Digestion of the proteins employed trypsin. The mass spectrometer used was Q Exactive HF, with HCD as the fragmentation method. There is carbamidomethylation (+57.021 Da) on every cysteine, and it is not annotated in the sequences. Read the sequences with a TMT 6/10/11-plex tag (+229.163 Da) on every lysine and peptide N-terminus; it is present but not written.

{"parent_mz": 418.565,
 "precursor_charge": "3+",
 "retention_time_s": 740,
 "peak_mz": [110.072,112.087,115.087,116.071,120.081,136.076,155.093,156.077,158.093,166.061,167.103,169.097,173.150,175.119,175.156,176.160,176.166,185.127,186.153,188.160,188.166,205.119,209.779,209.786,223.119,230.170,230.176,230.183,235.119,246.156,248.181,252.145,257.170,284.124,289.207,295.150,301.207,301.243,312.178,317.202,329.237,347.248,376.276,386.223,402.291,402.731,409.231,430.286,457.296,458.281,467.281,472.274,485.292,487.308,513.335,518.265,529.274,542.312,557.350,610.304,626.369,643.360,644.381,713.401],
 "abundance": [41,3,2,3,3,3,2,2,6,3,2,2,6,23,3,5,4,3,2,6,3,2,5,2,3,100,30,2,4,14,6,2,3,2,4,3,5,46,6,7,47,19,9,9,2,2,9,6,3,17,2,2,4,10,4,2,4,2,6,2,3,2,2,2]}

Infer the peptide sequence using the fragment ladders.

For the precursor at m/z 418.565 in charge state 3+, the neutral mass is 1252.673 Da.

Reading the y ions from the C-terminus, with water plus a proton (19.018) as the start:
y1 175.119: +156.101 = R
y2 312.178: +137.059 = H
y3 409.231: +97.053 = P
y5 610.304: +201.073 = a mass that would fit N + S
Whole peptide (MH+) minus the last y ion: 643.38 = an unread stretch

b series | from N-terminus | start H+ (1.007):
b1 329.237: +328.230 = V with the terminal +229.16
b2 458.281: +129.044 = E
b3 557.350: +99.069 = V
b4 644.381: +87.031 = S

These steps get as far as VEVS<201.073>PHR, leaving the gaps open.

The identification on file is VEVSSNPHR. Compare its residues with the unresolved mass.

SN weighs 201.075, for the gap of 201.073.
Calculated mass 1252.673 Da; observed 1252.673 Da.

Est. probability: 99%
Identified fragments: {"immonium H": 110.072, "immonium R-NH3": 112.087, "y1-NH3": 158.093, "y1": 175.119, "y3++": 205.119, "whole tag": 230.170, "internal-PH": 235.119, "y2-NH3": 295.150, "a1": 301.243, "y2": 312.178, "b1": 329.237, "y3": 409.231, "a2": 430.286, "b2": 458.281, "b3": 557.350, "y5": 610.304, "b4-H2O": 626.369, "b4": 644.381, "b5-H2O": 713.401}